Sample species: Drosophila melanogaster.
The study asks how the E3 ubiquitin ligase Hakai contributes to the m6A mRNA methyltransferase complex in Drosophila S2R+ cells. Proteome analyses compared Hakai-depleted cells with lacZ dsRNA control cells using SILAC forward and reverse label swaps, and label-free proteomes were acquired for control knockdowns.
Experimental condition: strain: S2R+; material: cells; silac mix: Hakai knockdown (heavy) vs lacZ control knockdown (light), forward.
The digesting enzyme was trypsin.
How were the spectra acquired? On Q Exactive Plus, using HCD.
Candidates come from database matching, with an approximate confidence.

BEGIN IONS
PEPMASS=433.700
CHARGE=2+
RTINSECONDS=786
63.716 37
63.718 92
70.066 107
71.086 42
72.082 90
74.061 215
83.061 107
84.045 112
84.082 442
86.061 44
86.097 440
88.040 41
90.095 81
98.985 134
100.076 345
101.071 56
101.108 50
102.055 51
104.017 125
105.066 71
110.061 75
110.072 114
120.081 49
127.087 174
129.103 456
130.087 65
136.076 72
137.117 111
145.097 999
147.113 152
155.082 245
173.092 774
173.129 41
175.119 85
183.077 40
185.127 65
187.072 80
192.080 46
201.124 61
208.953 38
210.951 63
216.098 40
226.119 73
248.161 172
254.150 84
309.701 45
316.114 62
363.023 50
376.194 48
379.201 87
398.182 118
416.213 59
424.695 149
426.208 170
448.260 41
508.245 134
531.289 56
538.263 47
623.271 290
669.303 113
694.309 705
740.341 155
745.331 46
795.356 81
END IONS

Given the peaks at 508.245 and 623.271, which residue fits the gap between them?
gap=115.026; residue=aspartate (D); residue mass=115.027

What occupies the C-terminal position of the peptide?
The residue is lysine (K).

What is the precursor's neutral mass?
Multiplying (m/z − 1.00728) by 2 gives a neutral mass of 865.385 Da.

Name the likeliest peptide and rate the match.
1. ATADEMTK	near certain, 99%

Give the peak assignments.
74.061 is imm(T), 84.045 is imm(E-18), 84.082 is imm(K-17), 88.040 is imm(D), 101.108 is imm(K), 102.055 is imm(E), 129.103 is y(1)-18, 130.087 is y(1)-17, 145.097 is a(2), 147.113 is y(1), 155.082 is b(2)-18, 173.092 is b(2), 187.072 is internal-AD, 226.119 is b(3)-18, 248.161 is y(2), 316.114 is internal-ADE, 379.201 is y(3), 398.182 is y(7)^2+, 424.695 is prec-18^2+, 508.245 is y(4), 623.271 is y(5), 694.309 is y(6), 795.356 is y(7)

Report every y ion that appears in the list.
y1, y2, y3, y4, y5, y6 and y7.

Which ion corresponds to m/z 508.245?
The ion y(4) accounts for m/z 508.245: the last 4 residues (EMTK), charge 1+.